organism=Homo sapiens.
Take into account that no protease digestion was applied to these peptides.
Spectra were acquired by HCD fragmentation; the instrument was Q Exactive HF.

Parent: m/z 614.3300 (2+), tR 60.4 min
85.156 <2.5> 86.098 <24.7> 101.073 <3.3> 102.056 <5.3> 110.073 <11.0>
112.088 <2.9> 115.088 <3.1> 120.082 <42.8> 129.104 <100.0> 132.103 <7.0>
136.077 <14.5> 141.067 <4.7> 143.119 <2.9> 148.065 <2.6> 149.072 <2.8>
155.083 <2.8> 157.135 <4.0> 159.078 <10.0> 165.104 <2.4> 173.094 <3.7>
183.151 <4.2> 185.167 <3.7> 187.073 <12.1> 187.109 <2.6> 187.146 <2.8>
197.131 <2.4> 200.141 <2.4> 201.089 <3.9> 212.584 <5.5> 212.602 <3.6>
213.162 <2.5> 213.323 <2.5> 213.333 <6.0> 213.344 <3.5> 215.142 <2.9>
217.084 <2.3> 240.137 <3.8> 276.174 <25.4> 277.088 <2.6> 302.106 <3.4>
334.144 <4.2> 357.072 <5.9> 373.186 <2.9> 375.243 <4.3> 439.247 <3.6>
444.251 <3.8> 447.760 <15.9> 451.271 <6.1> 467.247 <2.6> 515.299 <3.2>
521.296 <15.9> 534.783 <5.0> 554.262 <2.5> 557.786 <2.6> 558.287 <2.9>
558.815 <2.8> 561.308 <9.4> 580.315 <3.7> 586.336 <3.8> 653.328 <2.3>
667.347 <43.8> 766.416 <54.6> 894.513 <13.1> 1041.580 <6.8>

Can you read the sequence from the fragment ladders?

The precursor at m/z 614.3300, charge 2+, has a neutral mass of 1226.645 Da.

y series from the C-terminal end, starting value H2O + H+ (19.018):
y1 132.103: +113.085 = L/I
y3 451.271: +319.168 = a gap, perhaps R + Y
y4 580.315: +129.044 = E
y5 667.347: +87.032 = S
y6 766.416: +99.069 = V
y7 894.513: +128.097 = K
y8 1041.580: +147.067 = F
Gap between the last y ion and the whole peptide (MH+): 186.07 = a gap, perhaps W, or A + D, or E + G

The b ions, taken from the N-terminus, build up from a proton (1.007):
b? 187.073: +186.066 = a gap, perhaps W, or A + D, or E + G
b? 334.144: +147.071 = F
b? 561.308: +227.164 = a gap, perhaps K + V

Result: {186.066}FKVSE{319.168}L, incomplete where a mass is shown. I and L are not distinguished.

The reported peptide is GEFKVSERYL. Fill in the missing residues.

186.066 = GE (calculated 186.064)
319.168 = RY (calculated 319.164)
Peptide mass: 1226.630 Da (calculated).

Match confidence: 0.99
Matched peaks:
imm L/I 86.098
imm E 102.056
imm R-17 112.088
imm F 120.082
y_1 132.103
imm Y 136.077
a_2 159.078
b_2 187.073
int(VS) 187.109
int(SE) 217.084
int(FK) 276.174
b_3 334.144
int(SER) 373.186
int(FKV) 375.243
y_7-17(2+) 439.247
int(KVSE) 444.251
y_7(2+) 447.760
y_3 451.271
b_8(2+) 467.247
y_8(2+) 521.296
b_5 561.308
y_4 580.315
y_5 667.347
y_6 766.416
y_7 894.513
y_8 1041.580